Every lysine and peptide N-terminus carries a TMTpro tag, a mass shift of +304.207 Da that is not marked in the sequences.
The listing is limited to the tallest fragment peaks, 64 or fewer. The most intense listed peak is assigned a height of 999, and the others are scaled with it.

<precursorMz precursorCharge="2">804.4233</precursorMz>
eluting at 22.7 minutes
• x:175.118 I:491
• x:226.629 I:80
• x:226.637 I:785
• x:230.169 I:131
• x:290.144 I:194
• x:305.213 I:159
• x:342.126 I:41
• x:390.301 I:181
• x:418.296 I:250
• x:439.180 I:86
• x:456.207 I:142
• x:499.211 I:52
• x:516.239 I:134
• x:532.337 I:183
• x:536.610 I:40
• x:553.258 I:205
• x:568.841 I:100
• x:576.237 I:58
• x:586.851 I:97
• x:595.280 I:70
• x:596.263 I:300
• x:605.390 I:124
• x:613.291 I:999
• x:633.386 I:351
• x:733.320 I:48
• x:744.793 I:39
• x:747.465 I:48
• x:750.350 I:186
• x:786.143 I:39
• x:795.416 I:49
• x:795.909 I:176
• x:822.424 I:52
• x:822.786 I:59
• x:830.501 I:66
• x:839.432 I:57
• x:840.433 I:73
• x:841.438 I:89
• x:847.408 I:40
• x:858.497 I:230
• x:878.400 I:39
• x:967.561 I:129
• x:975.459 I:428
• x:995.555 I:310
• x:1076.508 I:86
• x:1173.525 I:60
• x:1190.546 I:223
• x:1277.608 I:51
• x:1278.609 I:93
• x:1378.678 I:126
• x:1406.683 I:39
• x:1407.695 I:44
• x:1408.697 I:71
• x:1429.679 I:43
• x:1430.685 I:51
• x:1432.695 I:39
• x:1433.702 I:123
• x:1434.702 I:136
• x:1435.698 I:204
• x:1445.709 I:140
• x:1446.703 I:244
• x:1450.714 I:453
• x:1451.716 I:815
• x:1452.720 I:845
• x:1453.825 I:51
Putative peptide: LNTPQHPPEDR 0.99
Mods: only the fixed ones; Formula: C63[13C]7H111N19[15N]2O22; Calculated monoisotopic mass: 1606.8388 Da; Mass error: -4.2 ppm; Matched intensity: 50%; Cleavages seen: 9 of 10; Source protein: Junctophilin-1 (Jph1, Q9ET80); Location: 556-566; Precursor neutral mass: 1606.832 Da; Order not shown by the fragments: P8-E9
Assigned peaks:
175.118  y1
290.144  y2
305.213  tag ion
342.126  PED internal
390.301  a1
418.296  b1
439.180  PPED internal
499.211  y4-NH3
516.239  y4
532.337  b2
595.280  y5-H2O
596.263  y5-NH3
605.390  a3
613.291  y5
633.386  b3
733.320  y6-NH3
750.350  y6
795.416  precursor-H2O^2
795.909  precursor-NH3^2
830.501  a5
858.497  b5
878.400  y7
967.561  a6
975.459  y8
995.555  b6
1076.508  y9
1173.525  y10-NH3
1190.546  y10

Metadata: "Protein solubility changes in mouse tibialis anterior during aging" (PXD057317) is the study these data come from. The sample comes from Mus musculus. Recorded for this sample: material: tibialis anterior muscle; fraction: 54. Protease: trypsin. Fragment spectra were generated by HCD and measured on Orbitrap Exploris 480.